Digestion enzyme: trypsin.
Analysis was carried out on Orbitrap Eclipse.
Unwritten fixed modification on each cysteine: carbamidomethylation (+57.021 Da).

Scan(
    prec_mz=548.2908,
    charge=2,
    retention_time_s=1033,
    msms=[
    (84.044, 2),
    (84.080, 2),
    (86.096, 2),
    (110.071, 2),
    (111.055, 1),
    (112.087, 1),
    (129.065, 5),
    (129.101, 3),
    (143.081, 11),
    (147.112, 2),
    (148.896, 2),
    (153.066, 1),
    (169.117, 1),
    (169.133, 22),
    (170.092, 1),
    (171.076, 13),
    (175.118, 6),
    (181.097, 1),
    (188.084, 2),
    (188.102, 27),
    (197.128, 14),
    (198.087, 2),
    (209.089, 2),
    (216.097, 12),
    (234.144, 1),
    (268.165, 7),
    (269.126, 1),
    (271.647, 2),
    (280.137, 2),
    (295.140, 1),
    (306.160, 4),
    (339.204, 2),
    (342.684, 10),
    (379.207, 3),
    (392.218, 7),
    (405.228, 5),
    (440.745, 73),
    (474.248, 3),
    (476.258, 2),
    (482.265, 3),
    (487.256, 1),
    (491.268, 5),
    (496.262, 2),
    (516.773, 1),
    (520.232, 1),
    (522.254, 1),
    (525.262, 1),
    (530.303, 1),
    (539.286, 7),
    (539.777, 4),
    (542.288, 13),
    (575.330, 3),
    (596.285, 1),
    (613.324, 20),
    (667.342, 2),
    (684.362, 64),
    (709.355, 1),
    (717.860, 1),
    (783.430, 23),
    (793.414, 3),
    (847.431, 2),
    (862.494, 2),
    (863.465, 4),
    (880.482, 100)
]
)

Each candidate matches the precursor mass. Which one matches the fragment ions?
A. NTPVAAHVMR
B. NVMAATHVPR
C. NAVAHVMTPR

NTPVAAHVMR, listed as A. In terms of matched b and y ions, the counts are 13 for A, 2 for B and 2 for C.

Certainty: 99%
Assignments: 110.071 immonium H | 112.087 immonium R-NH3 | 143.081 int. AA | 169.133 int. PV-CO | 175.118 y1 | 188.102 a2 | 197.128 int. PV | 198.087 b2-H2O | 216.097 b2 | 268.165 int. PVA | 295.140 b3-H2O | 306.160 y2 | 339.204 int. PVAA | 342.684 y6++ | 379.207 int. VAAH | 392.218 y7++ | 405.228 y3 | 440.745 y8++ | 476.258 int. PVAAH | 482.265 y9-H2O++ | 491.268 y9++ | 525.262 y4-NH3 | 539.286 precursor-H2O++ | 539.777 precursor-NH3++ | 542.288 y4 | 575.330 int. PVAAHV | 613.324 y5 | 684.362 y6 | 783.430 y7 | 880.482 y8